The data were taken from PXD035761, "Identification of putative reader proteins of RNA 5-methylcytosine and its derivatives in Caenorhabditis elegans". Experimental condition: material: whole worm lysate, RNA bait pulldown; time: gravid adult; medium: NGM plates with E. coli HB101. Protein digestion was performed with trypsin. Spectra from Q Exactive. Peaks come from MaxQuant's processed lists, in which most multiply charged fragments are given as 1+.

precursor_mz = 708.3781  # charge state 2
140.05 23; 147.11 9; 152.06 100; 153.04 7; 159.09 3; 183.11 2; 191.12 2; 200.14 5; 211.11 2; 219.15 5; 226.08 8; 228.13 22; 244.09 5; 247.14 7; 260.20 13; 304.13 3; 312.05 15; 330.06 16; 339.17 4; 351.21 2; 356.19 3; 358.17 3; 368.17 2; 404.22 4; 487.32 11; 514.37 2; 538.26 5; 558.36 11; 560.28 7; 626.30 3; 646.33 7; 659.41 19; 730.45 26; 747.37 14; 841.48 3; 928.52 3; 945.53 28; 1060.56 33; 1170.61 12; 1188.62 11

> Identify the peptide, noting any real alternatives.
LNQDSQATAGGILK
Estimated confidence: 99%

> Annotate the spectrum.
y1 147.11; a2 200.14; b2-NH3 211.11; b2 228.13; QD internal 244.09; y2 260.20; b3-NH3 339.17; b3 356.19; y5 487.32; y6 558.36; y7 659.41; y8 730.45; y9-NH3 841.48; y10 945.53; y11 1060.56; y12-H2O 1170.61; y12 1188.62